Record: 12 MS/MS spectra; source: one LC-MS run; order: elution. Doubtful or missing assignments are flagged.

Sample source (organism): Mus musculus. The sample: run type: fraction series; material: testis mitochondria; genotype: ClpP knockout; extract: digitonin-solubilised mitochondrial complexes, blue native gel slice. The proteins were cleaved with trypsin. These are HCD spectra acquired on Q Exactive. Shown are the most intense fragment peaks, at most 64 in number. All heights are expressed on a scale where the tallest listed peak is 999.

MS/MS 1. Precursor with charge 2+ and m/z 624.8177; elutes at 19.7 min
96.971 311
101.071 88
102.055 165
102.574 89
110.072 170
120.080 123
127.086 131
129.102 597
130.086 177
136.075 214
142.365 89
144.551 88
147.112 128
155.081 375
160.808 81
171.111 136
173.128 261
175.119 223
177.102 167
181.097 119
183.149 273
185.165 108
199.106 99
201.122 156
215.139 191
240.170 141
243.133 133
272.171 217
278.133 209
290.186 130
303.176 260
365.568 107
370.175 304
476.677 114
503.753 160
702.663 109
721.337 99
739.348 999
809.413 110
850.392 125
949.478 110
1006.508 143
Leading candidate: ELGPLPSHDAGR
Reliability: fairly confident, 90%
Theoretical neutral mass: 1247.6258 Da
Mass error: -4.0 ppm
Intensity explained: 37%
Backbone bonds with an ion: 5 of 11
Residues the ladder does not order: E1-L2, P4-L5, P6-D9, A10-G11
Matched peaks:
102.06: a1
110.07: imm. H
175.12: y1
215.14: a2
243.13: b2
303.18: y3
370.18: y7^2
503.75: y10^2
721.34: y7-18
739.35: y7
949.48: y9
1006.51: y10

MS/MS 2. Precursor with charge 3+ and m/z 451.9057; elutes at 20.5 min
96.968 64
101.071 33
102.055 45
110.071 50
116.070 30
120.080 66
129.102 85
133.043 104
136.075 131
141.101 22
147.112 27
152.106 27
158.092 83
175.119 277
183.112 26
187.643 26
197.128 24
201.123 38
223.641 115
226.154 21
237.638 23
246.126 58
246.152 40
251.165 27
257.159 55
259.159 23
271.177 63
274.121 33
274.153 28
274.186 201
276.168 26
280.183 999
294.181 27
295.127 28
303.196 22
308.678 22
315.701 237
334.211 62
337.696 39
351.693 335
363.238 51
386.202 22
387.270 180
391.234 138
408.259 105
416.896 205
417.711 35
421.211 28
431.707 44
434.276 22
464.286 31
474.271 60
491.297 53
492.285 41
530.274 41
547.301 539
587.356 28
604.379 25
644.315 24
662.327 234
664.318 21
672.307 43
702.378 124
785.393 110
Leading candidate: none found

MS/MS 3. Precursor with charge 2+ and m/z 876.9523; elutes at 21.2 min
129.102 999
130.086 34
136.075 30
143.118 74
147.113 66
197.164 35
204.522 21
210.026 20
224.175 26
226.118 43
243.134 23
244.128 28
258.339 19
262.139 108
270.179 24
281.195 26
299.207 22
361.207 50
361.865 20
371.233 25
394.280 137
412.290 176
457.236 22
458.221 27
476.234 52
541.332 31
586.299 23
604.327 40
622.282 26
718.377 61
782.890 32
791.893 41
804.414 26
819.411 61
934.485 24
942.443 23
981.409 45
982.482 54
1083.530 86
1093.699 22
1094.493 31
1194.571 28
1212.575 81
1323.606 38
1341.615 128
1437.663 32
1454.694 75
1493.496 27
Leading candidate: GLKLEETYTNKDVDK
Reliability: confident, 99%
Theoretical neutral mass: 1751.8941 Da
Mass error: -2.3 ppm
Intensity explained: 85%
Backbone bonds with an ion: 13 of 14
Residues the ladder does not order: G1-L2
Matched peaks:
129.10: y1-18
130.09: y1-17
136.08: imm. Y
143.12: a2
147.11: y1
243.13: int. LE
244.13: y2-18
262.14: y2
281.20: b3-18
299.21: b3
361.21: y3
394.28: b4-18
412.29: b4
457.24: int. NKDV
458.22: y4-18
476.23: y4
541.33: b5
604.33: y5
718.38: y6
782.89: y13-18^2
791.89: y13^2
819.41: y7
934.49: b8
982.48: y8
1083.53: y9
1194.57: y10-18
1212.58: y10
1323.61: y11-18
1341.62: y11
1437.66: y12-17
1454.69: y12

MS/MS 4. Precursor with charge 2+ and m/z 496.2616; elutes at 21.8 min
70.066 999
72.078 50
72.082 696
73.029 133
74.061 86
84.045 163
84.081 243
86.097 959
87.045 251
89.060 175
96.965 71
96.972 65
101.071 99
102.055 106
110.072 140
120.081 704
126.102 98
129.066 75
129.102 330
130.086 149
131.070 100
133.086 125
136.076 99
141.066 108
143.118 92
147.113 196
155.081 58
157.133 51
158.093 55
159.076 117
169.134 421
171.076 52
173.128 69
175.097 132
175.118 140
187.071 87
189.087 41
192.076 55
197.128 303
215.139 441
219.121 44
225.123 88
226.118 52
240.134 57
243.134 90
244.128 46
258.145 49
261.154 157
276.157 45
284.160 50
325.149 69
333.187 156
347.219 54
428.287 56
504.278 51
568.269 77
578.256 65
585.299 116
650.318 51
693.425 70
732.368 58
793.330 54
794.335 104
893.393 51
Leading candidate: no peptide assigned

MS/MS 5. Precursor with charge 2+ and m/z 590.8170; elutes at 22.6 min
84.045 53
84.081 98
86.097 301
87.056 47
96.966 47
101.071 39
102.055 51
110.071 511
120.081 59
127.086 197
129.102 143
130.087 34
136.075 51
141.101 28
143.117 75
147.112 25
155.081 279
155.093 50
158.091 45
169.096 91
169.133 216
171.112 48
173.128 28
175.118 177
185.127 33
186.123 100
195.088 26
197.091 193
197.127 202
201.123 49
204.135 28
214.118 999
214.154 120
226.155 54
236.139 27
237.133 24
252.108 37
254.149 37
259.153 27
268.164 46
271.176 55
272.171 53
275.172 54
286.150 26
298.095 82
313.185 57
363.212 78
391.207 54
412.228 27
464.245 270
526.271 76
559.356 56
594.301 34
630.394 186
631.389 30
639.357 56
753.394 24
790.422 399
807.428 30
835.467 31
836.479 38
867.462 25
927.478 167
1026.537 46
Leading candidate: GPVHC(cam)AASILR
Reliability: confident, 99%
Theoretical neutral mass: 1179.6183 Da
Mass error: +1.0 ppm
Intensity explained: 53%
Backbone bonds with an ion: 6 of 10
Residues the ladder does not order: G1-P2, A7-L10
Matched peaks:
86.10: imm. L/I
110.07: imm. H
127.09: a2
155.08: b2
158.09: y1-17
169.13: int. PV-28
173.13: int. SI-28
175.12: y1
197.13: int. PV
201.12: int. SI
226.16: a3
236.14: b3-18
237.13: int. VH
254.15: b3
271.18: y2-17
298.10: int. HC(cam)
363.21: a4
391.21: b4
464.25: y8^2
559.36: y5
630.39: y6
790.42: y7
927.48: y8
1026.54: y9

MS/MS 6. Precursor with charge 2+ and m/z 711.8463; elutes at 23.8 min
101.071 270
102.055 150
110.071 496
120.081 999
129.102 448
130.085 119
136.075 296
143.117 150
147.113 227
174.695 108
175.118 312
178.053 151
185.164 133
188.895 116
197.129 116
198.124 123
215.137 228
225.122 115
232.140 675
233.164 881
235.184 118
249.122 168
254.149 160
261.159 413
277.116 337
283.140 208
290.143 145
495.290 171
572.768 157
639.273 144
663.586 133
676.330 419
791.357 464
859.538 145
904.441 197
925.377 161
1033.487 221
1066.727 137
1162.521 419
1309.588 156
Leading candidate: LFEELDSNKDGR
Reliability: confident, 99%
Theoretical neutral mass: 1421.6787 Da
Mass error: -0.4 ppm
Intensity explained: 56%
Backbone bonds with an ion: 8 of 11
Residues the ladder does not order: S7-D10
Matched peaks:
102.06: imm. E
120.08: imm. F
175.12: y1
232.14: y2
233.16: a2
249.12: int. FE-28
261.16: b2
277.12: int. FE
572.77: y10-18^2
676.33: y6
791.36: y7
904.44: y8
1033.49: y9
1162.52: y10
1309.59: y11

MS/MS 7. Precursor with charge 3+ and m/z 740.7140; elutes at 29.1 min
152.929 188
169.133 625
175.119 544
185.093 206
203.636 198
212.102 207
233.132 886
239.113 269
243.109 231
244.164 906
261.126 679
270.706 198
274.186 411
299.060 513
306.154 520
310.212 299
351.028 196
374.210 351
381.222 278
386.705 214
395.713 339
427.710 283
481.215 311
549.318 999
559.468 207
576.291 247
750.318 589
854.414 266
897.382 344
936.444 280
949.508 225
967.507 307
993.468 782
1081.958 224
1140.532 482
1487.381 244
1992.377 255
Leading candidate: M(ox)LINQHTLLFGGDTNPAHPK
Reliability: confident, 99%
Theoretical neutral mass: 2219.1157 Da
Mass error: +2.0 ppm
Intensity explained: 58%
Backbone bonds with an ion: 10 of 19
Residues the ladder does not order: M1-L2, N4-T7, G12-N15, P16-A17, P19-K20
Matched peaks:
212.10: int. NP
233.13: a2
239.11: int. HT
243.11: int. NQ
244.16: y2
261.13: b2
306.15: int. PAH
310.21: b3-64
374.21: b3
381.22: y3
427.71: b7^2
481.22: int. NQHT
549.32: y5
854.41: b7
936.44: y9
967.51: b8
993.47: y10
1140.53: y11

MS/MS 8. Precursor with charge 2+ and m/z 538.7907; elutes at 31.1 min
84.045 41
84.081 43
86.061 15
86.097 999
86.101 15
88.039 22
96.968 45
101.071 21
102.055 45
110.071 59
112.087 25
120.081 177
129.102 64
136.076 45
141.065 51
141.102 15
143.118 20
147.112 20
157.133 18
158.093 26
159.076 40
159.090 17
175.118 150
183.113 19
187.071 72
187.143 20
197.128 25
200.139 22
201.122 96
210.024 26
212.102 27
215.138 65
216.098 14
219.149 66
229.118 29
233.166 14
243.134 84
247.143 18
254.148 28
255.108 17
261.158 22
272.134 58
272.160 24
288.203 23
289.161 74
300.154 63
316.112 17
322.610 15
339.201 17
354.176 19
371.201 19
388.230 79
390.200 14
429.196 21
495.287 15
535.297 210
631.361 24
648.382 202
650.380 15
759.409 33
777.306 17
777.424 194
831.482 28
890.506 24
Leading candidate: ADIELFVNR
Reliability: confident, 99%
Theoretical neutral mass: 1075.5662 Da
Mass error: +0.6 ppm
Intensity explained: 79%
Backbone bonds with an ion: 7 of 8
Residues the ladder does not order: A1-D2
Matched peaks:
84.05: imm. E-18
86.10: imm. L/I
88.04: imm. D
102.06: imm. E
112.09: imm. R-17
120.08: imm. F
158.09: y1-17
159.08: a2
175.12: y1
187.07: b2
201.12: int. DI-28
215.14: int. IE-28
219.15: int. FV-28
229.12: int. DI
233.17: int. LF-28
243.13: int. IE
247.14: int. FV
261.16: int. LF
272.13: y2-17
272.16: a3
289.16: y2
300.15: b3
371.20: y3-17
388.23: y3
390.20: int. ELF
429.20: b4
535.30: y4
631.36: y5-17
648.38: y5
759.41: y6-18
777.42: y6
890.51: y7

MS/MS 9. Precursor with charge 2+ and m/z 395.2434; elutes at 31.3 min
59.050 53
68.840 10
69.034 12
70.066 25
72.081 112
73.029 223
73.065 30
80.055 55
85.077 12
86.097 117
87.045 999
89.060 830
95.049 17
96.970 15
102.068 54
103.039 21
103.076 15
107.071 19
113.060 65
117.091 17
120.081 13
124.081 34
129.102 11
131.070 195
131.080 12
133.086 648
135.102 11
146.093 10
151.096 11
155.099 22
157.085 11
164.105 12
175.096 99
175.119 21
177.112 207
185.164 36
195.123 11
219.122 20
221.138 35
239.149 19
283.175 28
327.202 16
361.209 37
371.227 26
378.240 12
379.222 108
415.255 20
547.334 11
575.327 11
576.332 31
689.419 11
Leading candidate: unknown

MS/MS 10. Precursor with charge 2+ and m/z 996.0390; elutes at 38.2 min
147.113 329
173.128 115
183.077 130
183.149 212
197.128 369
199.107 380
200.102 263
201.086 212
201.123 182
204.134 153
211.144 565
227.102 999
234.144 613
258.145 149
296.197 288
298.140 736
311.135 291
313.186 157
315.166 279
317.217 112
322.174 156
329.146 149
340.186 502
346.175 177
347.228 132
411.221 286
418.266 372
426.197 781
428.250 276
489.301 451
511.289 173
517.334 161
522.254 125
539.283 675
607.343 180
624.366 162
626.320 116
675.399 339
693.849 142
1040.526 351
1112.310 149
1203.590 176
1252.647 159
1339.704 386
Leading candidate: LPEAQLSTAEYISVAALSK
Reliability: confident, 99%
Theoretical neutral mass: 1990.0623 Da
Mass error: +0.6 ppm
Intensity explained: 79%
Backbone bonds with an ion: 13 of 18
Residues the ladder does not order: L1-P2, S7-E10, S13-V14
Matched peaks:
147.11: y1
173.13: int. LS-28
183.08: int. EA-18
183.15: a2
199.11: int. PE-28
200.10: int. AQ
201.09: int. EA
201.12: int. LS
211.14: b2
227.10: int. PE
234.14: y2
258.15: int. SVA
298.14: int. PEA
311.14: int. EAQ-18
313.19: int. AQL
322.17: b3-18
329.15: int. EAQ
340.19: b3
347.23: y3
411.22: b4
418.27: y4
426.20: int. PEAQ
489.30: y5
511.29: a5
522.25: b5-17
539.28: b5
675.40: y7
1040.53: b10
1203.59: b11
1339.70: y13

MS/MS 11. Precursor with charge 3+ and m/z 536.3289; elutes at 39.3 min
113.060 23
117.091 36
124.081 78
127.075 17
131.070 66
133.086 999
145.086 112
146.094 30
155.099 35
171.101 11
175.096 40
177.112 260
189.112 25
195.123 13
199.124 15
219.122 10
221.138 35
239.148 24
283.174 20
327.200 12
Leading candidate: unassigned

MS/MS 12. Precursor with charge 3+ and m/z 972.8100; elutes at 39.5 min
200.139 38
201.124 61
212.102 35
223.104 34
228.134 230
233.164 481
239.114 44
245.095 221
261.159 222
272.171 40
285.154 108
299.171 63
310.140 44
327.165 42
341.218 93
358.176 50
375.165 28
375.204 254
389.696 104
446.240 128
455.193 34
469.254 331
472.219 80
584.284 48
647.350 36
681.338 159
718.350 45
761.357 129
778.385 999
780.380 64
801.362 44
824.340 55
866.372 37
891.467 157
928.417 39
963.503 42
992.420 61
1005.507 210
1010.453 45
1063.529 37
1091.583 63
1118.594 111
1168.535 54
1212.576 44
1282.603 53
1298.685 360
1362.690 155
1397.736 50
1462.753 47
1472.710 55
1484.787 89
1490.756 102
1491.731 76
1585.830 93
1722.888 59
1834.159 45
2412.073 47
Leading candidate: FINAVYQM(ox)FHTSVPM(ox)LNLPPDFFR
Reliability: fairly confident, 90%
Theoretical neutral mass: 2915.4139 Da
Mass error: -2.0 ppm
Intensity explained: 79%
Backbone bonds with an ion: 11 of 23
Residues the ladder does not order: F1-I2, V5-V13, P14-M15, F22-R24
Matched peaks:
200.14: int. IN-28
228.13: int. IN
233.16: a2
239.11: int. HT
245.10: int. PM(ox)
261.16: b2
285.15: int. NAV
299.17: int. INA
310.14: int. PPD
341.22: int. LNL
358.18: b3-17
375.17: int. M(ox)LN
375.20: b3
389.70: y6^2
446.24: b4
469.25: y3
472.22: int. PM(ox)LN
584.28: y4
681.34: y5
761.36: y6-17
778.39: y6
891.47: y7
1005.51: y8
1118.59: y9
1298.69: y11-64
1362.69: y11
1484.79: y13-64
1585.83: y14-64
1722.89: y15-64